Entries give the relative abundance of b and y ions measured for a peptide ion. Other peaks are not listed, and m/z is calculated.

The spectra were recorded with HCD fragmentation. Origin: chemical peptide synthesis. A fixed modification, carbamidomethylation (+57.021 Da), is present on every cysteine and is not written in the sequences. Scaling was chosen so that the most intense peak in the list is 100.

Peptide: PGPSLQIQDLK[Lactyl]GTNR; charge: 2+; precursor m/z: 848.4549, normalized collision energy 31
155.081 | 45.1% [b2]
175.119 | 37.0% [y1]
252.134 | 11.0% [b3]
289.162 | 10.5% [y2]
339.166 | 44.0% [b4]
390.210 | 15.1% [y3]
438.233 | 1.0% [y7²⁺]
447.231 | 64.1% [y4]
452.250 | 20.3% [b5]
502.262 | 7.2% [y8²⁺]
580.309 | 38.7% [b6]
647.347 | 33.4% [y5]
693.393 | 23.4% [b7]
704.378 | 2.5% [b13²⁺]
760.431 | 52.9% [y6]
771.418 | 53.0% [y13²⁺]
799.928 | 13.1% [y14²⁺]
821.452 | 3.6% [b8]
875.458 | 38.2% [y7]
936.479 | 16.4% [b9]
1003.517 | 98.2% [y8]
1049.563 | 2.6% [b10]
1116.601 | 100.0% [y9]
1244.659 | 84.6% [y10]
1249.679 | 7.4% [b11]
1357.743 | 34.8% [y11]
1444.775 | 14.8% [y12]
1521.791 | 1.0% [b14]
1541.828 | 2.3% [y13]
1598.850 | 6.5% [y14]

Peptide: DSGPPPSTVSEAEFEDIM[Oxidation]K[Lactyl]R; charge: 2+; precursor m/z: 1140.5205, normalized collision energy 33
175.119 | 26.3% [y1]
260.088 | 9.9% [b3]
357.140 | 61.5% [b4]
375.235 | 17.6% [y2]
454.193 | 42.1% [b5]
522.270 | 25.0% [y3]
551.246 | 6.6% [b6]
635.354 | 50.7% [y4]
739.326 | 8.3% [b8]
750.381 | 23.5% [y5]
838.394 | 11.3% [b9]
879.424 | 23.5% [y6]
913.927 | 10.5% [y15²⁺]
962.454 | 75.4% [y16²⁺]
1010.980 | 66.3% [y17²⁺]
1026.492 | 42.4% [y7]
1039.491 | 17.0% [y18²⁺]
1155.535 | 19.2% [y8]
1226.572 | 38.7% [y9]
1355.615 | 21.1% [y10]
1442.647 | 100.0% [y11]
1541.715 | 35.4% [y12]
1642.763 | 18.3% [y13]
1729.795 | 7.9% [y14]
1826.848 | 43.0% [y15]
1923.900 | 32.6% [y16]

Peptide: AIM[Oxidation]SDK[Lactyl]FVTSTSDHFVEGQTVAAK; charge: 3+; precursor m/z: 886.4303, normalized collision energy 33
147.113 | 60.5% [y1]
185.128 | 100.0% [b2]
218.150 | 50.9% [y2]
289.187 | 71.4% [y3]
332.164 | 76.2% [b3]
388.255 | 23.2% [y4]
489.303 | 25.4% [y5]
534.223 | 11.1% [b5]
593.814 | 10.1% [y11²⁺]
674.383 | 53.5% [y7]
694.844 | 8.9% [y13²⁺]
734.339 | 18.9% [b6]
745.368 | 8.9% [y14²⁺]
788.884 | 36.1% [y15²⁺]
803.426 | 44.2% [y8]
839.408 | 91.7% [y16²⁺]
888.942 | 90.0% [y17²⁺]
902.494 | 59.2% [y9]
962.476 | 81.5% [y18²⁺]
1049.563 | 64.9% [y10]
1062.534 | 27.6% [y19²⁺]
1120.047 | 20.4% [y20²⁺]
1163.563 | 44.2% [y21²⁺]
1186.621 | 31.9% [y11]
1237.081 | 15.8% [y22²⁺]
1301.648 | 18.2% [y12]
1388.680 | 25.9% [y13]
1489.728 | 19.2% [y14]
1576.760 | 19.5% [y15]
1677.808 | 49.7% [y16]
1776.876 | 12.2% [y17]

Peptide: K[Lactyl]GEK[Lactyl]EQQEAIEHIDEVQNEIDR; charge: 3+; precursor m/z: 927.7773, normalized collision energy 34
175.119 | 55.8% [y1]
258.145 | 48.2% [b2]
290.146 | 8.0% [y2]
387.187 | 99.3% [b3]
403.230 | 9.8% [y3]
532.273 | 7.0% [y4]
551.257 | 6.6% [b8²⁺]
587.304 | 22.6% [b4]
646.315 | 19.4% [y5]
684.331 | 38.6% [y11²⁺]
716.346 | 16.7% [b5]
748.852 | 8.3% [y12²⁺]
774.374 | 28.9% [y6]
776.368 | 7.0% [b12²⁺]
805.394 | 8.0% [y13²⁺]
840.913 | 11.7% [y14²⁺]
844.405 | 7.8% [b6]
873.442 | 28.4% [y7]
905.434 | 11.9% [y15²⁺]
969.464 | 6.8% [y16²⁺]
972.463 | 5.8% [b7]
1002.485 | 40.0% [y8]
1004.479 | 6.0% [b16²⁺]
1033.493 | 22.5% [y17²⁺]
1098.014 | 17.7% [y18²⁺]
1101.506 | 8.6% [b8]
1117.512 | 100.0% [y9]
1172.543 | 7.0% [b9]
1198.072 | 22.8% [y19²⁺]
1230.596 | 57.3% [y10]
1262.594 | 6.3% [y20²⁺]
1285.627 | 4.7% [b10]
1291.104 | 29.0% [y21²⁺]
1367.655 | 49.1% [y11]
1414.670 | 3.6% [b11]
1496.698 | 38.3% [y12]
1609.782 | 10.0% [y13]
1680.819 | 9.4% [y14]

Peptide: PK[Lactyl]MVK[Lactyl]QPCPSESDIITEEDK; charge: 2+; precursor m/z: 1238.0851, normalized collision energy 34
147.113 | 9.4% [y1]
262.140 | 11.4% [y2]
298.176 | 100.0% [b2]
429.217 | 86.7% [b3]
528.285 | 48.6% [b4]
621.273 | 28.1% [y5]
728.401 | 33.6% [b5]
734.357 | 14.7% [y6]
847.441 | 16.8% [y7]
856.460 | 20.7% [b6]
1362.627 | 16.2% [y12]

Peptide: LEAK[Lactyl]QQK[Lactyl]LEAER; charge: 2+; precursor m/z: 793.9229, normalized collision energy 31
175.119 | 67.9% [y1]
243.134 | 74.4% [b2]
304.162 | 18.9% [y2]
314.171 | 17.0% [b3]
375.199 | 36.7% [y3]
504.241 | 61.4% [y4]
514.287 | 10.8% [b4]
542.306 | 2.8% [b8²⁺]
617.325 | 72.3% [y5]
637.341 | 29.6% [y9²⁺]
642.346 | 12.2% [b5]
672.859 | 8.1% [y10²⁺]
770.404 | 9.5% [b6]
817.441 | 48.0% [y6]
945.500 | 62.8% [y7]
970.520 | 3.1% [b7]
1073.559 | 100.0% [y8]
1273.675 | 13.8% [y9]
1344.712 | 38.9% [y10]
1473.754 | 2.5% [y11]

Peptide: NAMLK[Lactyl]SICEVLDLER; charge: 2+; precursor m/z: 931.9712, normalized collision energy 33
175.119 | 30.5% [y1]
186.087 | 38.5% [b2]
304.162 | 9.9% [y2]
317.128 | 100.0% [b3]
417.246 | 51.5% [y3]
430.212 | 20.0% [b4]
495.741 | 0.8% [b8²⁺]
532.273 | 25.8% [y4]
630.328 | 7.7% [b5]
645.357 | 25.0% [y5]
717.360 | 3.7% [b6]
744.425 | 19.4% [y6]
830.444 | 0.9% [b7]
873.468 | 20.1% [y7]

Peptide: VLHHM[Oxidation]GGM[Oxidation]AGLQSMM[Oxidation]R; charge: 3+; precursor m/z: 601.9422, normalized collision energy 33
175.119 | 24.2% [y1]
213.160 | 16.7% [b2]
322.154 | 13.2% [y2]
334.646 | 7.7% [y5²⁺]
350.219 | 16.2% [b3]
374.682 | 71.5% [b7²⁺]
448.199 | 98.0% [b8²⁺]
453.195 | 16.1% [y3]
483.718 | 46.0% [b9²⁺]
487.278 | 11.3% [b4]
512.229 | 97.3% [b10²⁺]
540.227 | 100.0% [y4]
634.313 | 7.4% [b5]
668.285 | 99.1% [y5]
748.356 | 23.3% [b7]
781.370 | 28.4% [y6]
796.333 | 6.4% [y14²⁺]
838.391 | 32.5% [y7]
895.391 | 14.4% [b8]
909.428 | 24.2% [y8]
1023.450 | 30.6% [b10]
1136.534 | 14.9% [b11]

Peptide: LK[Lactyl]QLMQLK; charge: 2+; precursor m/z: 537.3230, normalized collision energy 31
147.113 | 40.5% [y1]
260.197 | 29.7% [y2]
314.207 | 73.9% [b2]
380.723 | 0.3% [y6²⁺]
388.255 | 16.4% [y3]
442.266 | 25.5% [b3]
480.781 | 18.1% [y7²⁺]
519.296 | 43.3% [y4]
555.350 | 6.2% [b4]
632.380 | 67.2% [y5]
686.391 | 4.9% [b5]
760.439 | 100.0% [y6]
814.449 | 4.4% [b6]
927.533 | 0.3% [b7]
960.555 | 32.2% [y7]